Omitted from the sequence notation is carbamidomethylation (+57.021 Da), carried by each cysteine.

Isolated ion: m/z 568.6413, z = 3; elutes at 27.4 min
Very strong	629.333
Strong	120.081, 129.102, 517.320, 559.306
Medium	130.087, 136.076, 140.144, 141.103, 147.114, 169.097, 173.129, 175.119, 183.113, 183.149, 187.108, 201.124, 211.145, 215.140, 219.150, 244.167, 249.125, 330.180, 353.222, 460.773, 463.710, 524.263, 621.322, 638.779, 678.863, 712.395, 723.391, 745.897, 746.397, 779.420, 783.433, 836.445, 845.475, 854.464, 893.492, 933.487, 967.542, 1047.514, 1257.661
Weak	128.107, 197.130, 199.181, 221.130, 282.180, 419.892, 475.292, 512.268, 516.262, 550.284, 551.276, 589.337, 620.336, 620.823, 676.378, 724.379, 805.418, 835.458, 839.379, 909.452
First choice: VTFVPINQESNATKR (high)
PTMs: none
Elemental formula: C74H122N22O24
Calculated monoisotopic mass: 1702.9002 Da
Mass error: +1.1 ppm
Intensity explained: 36%
Backbone bonds with an ion: 10 of 14
Observed mass: 1702.902 Da
Order not shown by the fragments: V1-T2, P5-I6, A12-K14
Peak identities: 120.081: immonium F | 173.129: a2 | 175.119: y1 | 183.113: b2-H2O | 201.124: b2 | 330.180: b3-H2O | 475.292: y4 | 524.263: y9^2+ | 589.337: y5 | 620.336: y11-H2O^2+ | 620.823: y11-NH3^2+ | 621.322: y11-NH3^2+ iso1 | 629.333: y11^2+ | 676.378: y6 | 678.863: y12^2+ | 805.418: y7 | 933.487: y8 | 1047.514: y9 | 1257.661: y11

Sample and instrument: The sample was digested using trypsin. Mass spectrometer LTQ Orbitrap Elite, fragmentation HCD.